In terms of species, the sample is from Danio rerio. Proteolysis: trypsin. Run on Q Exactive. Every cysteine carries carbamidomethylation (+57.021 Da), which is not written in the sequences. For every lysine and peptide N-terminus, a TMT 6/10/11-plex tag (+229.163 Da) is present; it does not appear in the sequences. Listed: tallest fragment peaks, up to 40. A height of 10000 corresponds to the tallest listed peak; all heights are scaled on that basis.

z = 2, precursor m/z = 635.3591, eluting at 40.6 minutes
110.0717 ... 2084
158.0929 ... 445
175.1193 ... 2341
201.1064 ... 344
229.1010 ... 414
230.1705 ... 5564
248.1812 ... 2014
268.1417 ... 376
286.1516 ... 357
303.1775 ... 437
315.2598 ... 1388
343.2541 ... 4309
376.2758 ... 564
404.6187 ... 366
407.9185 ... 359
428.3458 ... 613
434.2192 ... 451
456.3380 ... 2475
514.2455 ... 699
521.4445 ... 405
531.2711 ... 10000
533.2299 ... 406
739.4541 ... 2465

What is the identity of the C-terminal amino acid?
Arginine [R].

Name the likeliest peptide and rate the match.
LLPADPMQR (confidence 99%)

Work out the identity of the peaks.
y1-NH3 (158.0929), y1 (175.1193), int. PM-CO (201.1064), int. PM (229.1010), intact tag (230.1705), y2-NH3 (286.1516), y2 (303.1775), a1 (315.2598), b1 (343.2541), a2 (428.3458), y3 (434.2192), b2 (456.3380), y4-NH3 (514.2455), y4 (531.2711), b5 (739.4541)

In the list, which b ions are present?
b1, b2 and b5.